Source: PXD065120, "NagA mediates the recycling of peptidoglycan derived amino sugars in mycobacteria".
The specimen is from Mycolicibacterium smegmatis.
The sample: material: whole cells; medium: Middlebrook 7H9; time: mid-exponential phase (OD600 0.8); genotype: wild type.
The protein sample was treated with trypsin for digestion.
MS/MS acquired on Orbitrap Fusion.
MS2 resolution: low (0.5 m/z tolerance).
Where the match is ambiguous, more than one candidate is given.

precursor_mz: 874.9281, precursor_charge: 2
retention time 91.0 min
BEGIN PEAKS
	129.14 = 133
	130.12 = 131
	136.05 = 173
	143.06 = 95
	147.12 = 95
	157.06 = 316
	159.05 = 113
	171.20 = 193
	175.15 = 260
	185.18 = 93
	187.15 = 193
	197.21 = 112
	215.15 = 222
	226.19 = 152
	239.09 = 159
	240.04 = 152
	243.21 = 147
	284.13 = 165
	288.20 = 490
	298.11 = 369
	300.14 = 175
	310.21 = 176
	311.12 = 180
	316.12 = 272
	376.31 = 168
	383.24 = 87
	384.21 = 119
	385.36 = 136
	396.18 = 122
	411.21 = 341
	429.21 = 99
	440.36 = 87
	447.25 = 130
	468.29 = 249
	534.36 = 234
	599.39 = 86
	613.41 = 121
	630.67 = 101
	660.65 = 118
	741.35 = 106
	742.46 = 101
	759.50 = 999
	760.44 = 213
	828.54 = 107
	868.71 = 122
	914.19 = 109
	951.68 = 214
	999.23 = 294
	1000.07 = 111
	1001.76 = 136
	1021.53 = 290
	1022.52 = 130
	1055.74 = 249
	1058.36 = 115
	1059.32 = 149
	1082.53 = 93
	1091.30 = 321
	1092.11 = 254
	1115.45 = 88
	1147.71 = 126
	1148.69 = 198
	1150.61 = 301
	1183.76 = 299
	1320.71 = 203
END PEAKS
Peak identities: y1 at 147.12; y4 at 376.31; y5 at 447.25; y6 at 534.36; y8 at 759.50; y10 at 1021.53; y11 at 1150.61; y13 at 1320.71; b2 at 316.12; b3 at 429.21; b5 at 599.39; y1-H2O at 129.14; b2-H2O at 298.11; b3-H2O at 411.21; b4-H2O at 468.29; a2 at 288.20; immonium W at 159.05; y8 isotope at 760.44; y10 isotope at 1022.52
Shortlist: {"EWLGLEFDPQSASAAK": 0.99}
Modified residues: none; Precursor mass error: -0.0 ppm; Bond coverage: 9 of 15; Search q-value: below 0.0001; Taxon: Mycolicibacterium smegmatis; Measured neutral mass: 1747.842 Da; Order taken from the database: E1-W2, G4-L5, F7-D8, P9-Q10, S13-A15